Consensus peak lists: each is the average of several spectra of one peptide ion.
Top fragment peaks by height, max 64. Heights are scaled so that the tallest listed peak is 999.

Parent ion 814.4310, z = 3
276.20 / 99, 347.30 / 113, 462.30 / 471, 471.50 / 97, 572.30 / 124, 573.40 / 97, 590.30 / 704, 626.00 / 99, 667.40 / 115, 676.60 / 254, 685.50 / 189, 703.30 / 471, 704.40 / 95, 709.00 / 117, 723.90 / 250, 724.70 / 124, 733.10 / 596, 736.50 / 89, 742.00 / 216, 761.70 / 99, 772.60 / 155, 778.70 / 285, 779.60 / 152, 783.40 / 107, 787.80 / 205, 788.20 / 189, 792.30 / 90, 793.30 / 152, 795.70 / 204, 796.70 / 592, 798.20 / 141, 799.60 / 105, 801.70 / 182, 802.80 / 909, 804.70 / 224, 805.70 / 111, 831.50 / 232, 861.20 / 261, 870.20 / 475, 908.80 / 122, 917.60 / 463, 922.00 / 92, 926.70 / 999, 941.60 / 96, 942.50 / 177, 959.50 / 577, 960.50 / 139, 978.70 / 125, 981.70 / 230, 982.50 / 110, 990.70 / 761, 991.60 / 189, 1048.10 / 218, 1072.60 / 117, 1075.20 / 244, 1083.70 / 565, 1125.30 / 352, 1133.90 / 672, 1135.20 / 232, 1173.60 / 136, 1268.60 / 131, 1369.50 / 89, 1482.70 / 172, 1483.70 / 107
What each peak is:
  276.20 y2
  347.30 y3
  462.30 y4
  590.30 y5
  703.30 y6
  831.50 y7
  959.50 y8
  1072.60 y9
  1173.60 y10
  922.00 y16 2+
  978.70 y17 2+
  736.50 b7
  793.30 b8
  1268.60 b12
  685.50 b13 2+
  1482.70 b14
  742.00 b14 2+
  870.20 b16 2+
  926.70 b17 2+
  990.70 b18 2+
  1048.10 b19 2+
  1083.70 b20 2+
  1133.90 b21 2+
  572.30 y5-H2O
  942.50 y8-NH3
  626.00 b12-H2O 2+
  676.60 b13-H2O 2+
  733.10 b14-H2O 2+
  861.20 b16-H2O 2+
  917.60 b17-H2O 2+
  981.70 b18-H2O 2+
  1125.30 b21-H2O 2+
  704.40 y6 isotope
  960.50 y8 isotope
  1483.70 b14 isotope
Match: SATILIHGPNTYTIQQIQDATR
Chance of being right: 99%
Mods: none
Molecular formula: C106H173N31O35
Explained intensity: 65%
Bond coverage: 14 of 21
Stretches of unproven order: S1-L5, P9-Y12

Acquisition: Taxonomy: Schizosaccharomyces pombe. The fragments were produced by CID. Fragment m/z values are accurate only to about 0.5.